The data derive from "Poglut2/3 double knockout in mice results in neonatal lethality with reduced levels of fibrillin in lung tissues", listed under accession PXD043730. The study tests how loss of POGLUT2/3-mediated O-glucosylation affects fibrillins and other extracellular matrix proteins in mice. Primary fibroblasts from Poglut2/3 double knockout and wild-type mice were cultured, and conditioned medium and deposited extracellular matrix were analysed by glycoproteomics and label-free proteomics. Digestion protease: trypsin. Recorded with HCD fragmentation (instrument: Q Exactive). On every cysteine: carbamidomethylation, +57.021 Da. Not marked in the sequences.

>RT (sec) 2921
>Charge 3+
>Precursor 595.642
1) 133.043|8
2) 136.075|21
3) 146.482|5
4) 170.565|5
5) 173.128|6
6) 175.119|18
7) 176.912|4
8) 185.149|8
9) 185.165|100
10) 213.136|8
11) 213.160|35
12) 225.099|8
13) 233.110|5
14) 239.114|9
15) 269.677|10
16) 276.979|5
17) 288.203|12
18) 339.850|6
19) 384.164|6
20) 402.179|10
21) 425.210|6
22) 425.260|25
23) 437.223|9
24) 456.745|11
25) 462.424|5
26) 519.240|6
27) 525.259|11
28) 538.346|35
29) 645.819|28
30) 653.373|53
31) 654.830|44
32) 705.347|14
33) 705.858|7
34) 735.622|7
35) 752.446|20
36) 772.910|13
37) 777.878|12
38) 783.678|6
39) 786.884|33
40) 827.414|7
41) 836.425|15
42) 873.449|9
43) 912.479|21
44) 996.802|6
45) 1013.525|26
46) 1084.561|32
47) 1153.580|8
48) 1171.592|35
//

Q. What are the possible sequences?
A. LVYTHSATCVDLHLR
Confidence in the match: very strong

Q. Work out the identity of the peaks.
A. 133.043 imm(C(cam)); 136.075 imm(Y); 175.119 y1; 185.165 a2; 213.136 y3^2+; 213.160 b2; 225.099 int(HS); 239.114 int(TH); 269.677 y4^2+; 288.203 y2; 402.179 int(YTH); 425.260 y3; 437.223 b8^2+; 456.745 y7^2+; 538.346 y4; 645.819 y11-H2O^2+; 653.373 y5; 654.830 y11^2+; 705.347 y12^2+; 752.446 y6; 777.878 y13-H2O^2+; 786.884 y13^2+; 827.414 y14-H2O^2+; 836.425 y14^2+; 873.449 b8; 912.479 y7; 1013.525 y8; 1084.561 y9; 1153.580 y10-H2O; 1171.592 y10

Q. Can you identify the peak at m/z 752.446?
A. The ion y6 accounts for m/z 752.446: the last 6 residues (VDLHLR), charge 1+.